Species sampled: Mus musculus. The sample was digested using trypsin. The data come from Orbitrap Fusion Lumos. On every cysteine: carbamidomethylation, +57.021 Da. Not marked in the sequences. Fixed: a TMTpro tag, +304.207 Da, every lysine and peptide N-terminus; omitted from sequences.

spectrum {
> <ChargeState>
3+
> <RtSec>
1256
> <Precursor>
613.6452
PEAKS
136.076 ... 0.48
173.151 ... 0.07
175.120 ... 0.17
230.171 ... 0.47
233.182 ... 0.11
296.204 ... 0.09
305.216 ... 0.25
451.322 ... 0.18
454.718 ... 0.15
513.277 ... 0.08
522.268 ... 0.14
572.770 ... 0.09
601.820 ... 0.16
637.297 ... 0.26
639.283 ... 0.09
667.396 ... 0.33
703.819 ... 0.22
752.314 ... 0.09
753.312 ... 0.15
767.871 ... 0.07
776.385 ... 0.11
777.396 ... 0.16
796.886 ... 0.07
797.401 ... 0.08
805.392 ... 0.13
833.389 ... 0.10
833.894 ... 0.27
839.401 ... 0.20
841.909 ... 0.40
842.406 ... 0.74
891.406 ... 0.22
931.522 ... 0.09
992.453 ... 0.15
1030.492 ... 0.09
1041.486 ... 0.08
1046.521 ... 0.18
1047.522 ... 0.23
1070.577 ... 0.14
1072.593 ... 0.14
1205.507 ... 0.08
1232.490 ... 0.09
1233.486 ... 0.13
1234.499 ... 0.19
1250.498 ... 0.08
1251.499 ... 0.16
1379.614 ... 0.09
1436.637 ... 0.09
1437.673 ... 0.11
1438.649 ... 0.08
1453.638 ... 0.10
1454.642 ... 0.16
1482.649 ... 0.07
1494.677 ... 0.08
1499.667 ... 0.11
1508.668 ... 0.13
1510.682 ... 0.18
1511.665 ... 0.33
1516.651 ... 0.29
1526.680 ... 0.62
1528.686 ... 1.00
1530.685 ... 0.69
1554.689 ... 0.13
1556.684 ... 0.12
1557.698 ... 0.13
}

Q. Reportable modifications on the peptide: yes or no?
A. No, there is none to report.

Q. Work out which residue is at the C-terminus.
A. Lysine, i.e. K.

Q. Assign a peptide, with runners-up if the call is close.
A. GCDRDTYSEK (prob. 0.99)

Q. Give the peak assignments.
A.
451.322 → y(1)
667.396 → y(3)
931.522 → y(5)
1046.521 → y(6)
601.820 → y(7) 2+
522.268 → b(2)
637.297 → b(3)
454.718 → b(5) 2+
891.406 → b(5)-NH3
992.453 → b(6)-NH3
136.076 → imm(Y)
305.216 → intact tag
1047.522 → y(6) isotope

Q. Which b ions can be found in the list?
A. b2, b3 and b5.

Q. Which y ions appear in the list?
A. y1, y3, y5, y6 and y7.

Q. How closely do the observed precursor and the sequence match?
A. The error is +0.7 ppm relative to the theoretical m/z of 613.6448.

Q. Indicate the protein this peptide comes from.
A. Calsyntenin-1 (Clstn1, Q9EPL2), residues 313 to 322.